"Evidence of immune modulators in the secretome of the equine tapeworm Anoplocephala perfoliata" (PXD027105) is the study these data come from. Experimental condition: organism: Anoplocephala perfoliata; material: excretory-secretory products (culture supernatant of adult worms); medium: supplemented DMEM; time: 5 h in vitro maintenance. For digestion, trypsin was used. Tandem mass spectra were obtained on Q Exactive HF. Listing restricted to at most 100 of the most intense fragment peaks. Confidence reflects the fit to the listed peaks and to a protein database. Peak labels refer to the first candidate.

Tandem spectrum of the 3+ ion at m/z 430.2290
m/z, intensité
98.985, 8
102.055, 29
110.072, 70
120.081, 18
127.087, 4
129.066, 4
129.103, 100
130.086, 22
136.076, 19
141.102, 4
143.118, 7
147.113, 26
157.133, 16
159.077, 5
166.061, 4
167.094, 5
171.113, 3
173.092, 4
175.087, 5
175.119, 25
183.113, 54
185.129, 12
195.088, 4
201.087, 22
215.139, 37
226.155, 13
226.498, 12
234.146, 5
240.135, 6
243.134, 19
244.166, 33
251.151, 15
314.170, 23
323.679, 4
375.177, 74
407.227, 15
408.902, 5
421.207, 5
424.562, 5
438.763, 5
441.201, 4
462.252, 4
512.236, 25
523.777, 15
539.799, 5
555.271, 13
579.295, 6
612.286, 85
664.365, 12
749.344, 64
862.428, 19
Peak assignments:
102.055	imm(E)
110.072	imm(H)
157.133	internal AI-CO
167.094	internal HG-CO
173.092	internal EA-CO
175.119	y1
185.129	internal AI
195.088	internal HG
201.087	internal EA
215.139	a2
243.134	b2
251.151	internal IH
314.170	b3
375.177	y7++
523.777	y10++
579.295	y11-H2O++
612.286	y6
749.344	y7
862.428	y8
Proposed peptide: LEAIIHGGGHER, 50%; else IEAIIHGGGHER, 50%
Measured neutral mass: 1287.665 Da